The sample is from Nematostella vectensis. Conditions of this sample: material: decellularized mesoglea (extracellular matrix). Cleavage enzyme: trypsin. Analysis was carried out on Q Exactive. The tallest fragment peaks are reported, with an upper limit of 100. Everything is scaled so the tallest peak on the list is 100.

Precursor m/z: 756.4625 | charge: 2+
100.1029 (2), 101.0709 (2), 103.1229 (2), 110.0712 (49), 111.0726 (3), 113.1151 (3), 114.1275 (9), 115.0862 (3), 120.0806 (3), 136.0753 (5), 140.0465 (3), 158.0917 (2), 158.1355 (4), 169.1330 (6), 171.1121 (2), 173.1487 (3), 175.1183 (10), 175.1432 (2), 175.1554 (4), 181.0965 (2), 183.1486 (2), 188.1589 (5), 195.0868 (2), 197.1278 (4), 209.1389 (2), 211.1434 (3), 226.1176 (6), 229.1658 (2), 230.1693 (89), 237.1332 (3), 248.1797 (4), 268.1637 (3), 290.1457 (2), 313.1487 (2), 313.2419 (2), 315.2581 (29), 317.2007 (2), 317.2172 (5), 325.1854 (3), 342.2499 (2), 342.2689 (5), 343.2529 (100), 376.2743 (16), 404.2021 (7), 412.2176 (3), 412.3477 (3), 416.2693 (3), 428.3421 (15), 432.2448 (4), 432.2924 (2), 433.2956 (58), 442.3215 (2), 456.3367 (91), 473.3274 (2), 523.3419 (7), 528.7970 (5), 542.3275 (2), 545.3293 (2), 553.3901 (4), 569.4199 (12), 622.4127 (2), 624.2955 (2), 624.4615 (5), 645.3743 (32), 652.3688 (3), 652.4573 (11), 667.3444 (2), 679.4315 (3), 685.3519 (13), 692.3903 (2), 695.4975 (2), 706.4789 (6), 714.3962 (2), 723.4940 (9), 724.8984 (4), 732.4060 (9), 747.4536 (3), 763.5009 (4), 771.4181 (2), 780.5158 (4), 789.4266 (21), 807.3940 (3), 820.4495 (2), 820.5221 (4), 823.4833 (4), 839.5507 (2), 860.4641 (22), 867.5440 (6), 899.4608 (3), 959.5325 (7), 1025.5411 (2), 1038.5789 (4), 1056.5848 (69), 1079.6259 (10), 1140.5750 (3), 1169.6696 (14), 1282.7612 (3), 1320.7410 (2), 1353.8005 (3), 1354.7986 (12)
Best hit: (tmt)-LLPVAGSPDGK(tmt) (99%)
Modifications: a TMT 6/10/11-plex tag on the N-terminus and a TMT 6/10/11-plex tag on K11
Theoretical neutral mass: 1510.9125 Da
Mass error: -1.3 ppm
Intensity explained: 71%
Neutral mass: 1510.910 Da
Peak annotations:
m/z 169.1330: int. PV-CO
m/z 171.1121: int. VA
m/z 183.1486: int. LP-CO
m/z 197.1278: int. PV
m/z 211.1434: int. LP
m/z 230.1693: whole tag
m/z 268.1637: int. PVA
m/z 313.1487: int. AGSP
m/z 315.2581: a1
m/z 325.1854: int. PVAG
m/z 343.2529: b1
m/z 376.2743: y1
m/z 412.2176: int. PVAGS
m/z 416.2693: y2-NH3
m/z 428.3421: a2
m/z 433.2956: y2
m/z 456.3367: b2
m/z 528.7970: y9(2+)
m/z 553.3901: b3
m/z 624.4615: a4
m/z 645.3743: y4
m/z 652.4573: b4
m/z 695.4975: a5
m/z 714.3962: y5-H2O
m/z 723.4940: b5
m/z 732.4060: y5
m/z 747.4536: prec-H2O(2+)
m/z 771.4181: y6-H2O
m/z 780.5158: b6
m/z 789.4266: y6
m/z 839.5507: a7
m/z 860.4641: y7
m/z 867.5440: b7
m/z 959.5325: y8
m/z 1038.5789: y9-H2O
m/z 1056.5848: y9
m/z 1079.6259: b9
m/z 1169.6696: y10